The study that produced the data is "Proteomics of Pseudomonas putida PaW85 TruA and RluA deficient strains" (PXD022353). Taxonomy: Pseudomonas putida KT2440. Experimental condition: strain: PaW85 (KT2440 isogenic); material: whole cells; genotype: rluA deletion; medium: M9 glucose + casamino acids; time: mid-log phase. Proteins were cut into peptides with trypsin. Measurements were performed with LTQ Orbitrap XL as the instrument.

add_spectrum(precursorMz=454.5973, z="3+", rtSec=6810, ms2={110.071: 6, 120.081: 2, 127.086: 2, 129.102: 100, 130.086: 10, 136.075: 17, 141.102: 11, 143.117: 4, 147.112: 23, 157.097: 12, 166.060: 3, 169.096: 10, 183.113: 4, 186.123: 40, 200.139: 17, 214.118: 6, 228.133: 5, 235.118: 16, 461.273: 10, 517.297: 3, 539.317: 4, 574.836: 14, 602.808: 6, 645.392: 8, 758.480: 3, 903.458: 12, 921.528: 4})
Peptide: NVAGVYLKADALK (confidence 99%)
Modifications: none
Molecular formula: C62H104N16O18
Precursor mass error: -1.0 ppm
Explained intensity: 78%
Bond coverage: 7 of 12
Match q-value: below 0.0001
Source protein: Uncharacterized protein (PP_5467, A0A140FW16)
Protein's organism: Pseudomonas putida
Fragment ions: 129.102 = y(1)-H2O, 130.086 = y(1)-NH3, 136.075 = Imm-Y, 147.112 = y(1), 157.097 = int. GV, 186.123 = a(2), 200.139 = int. KA, 214.118 = b(2), 228.133 = int. VAG, 461.273 = y(8)++, 517.297 = y(5), 539.317 = y(10)++, 574.836 = y(11)++, 645.392 = y(6), 758.480 = y(7)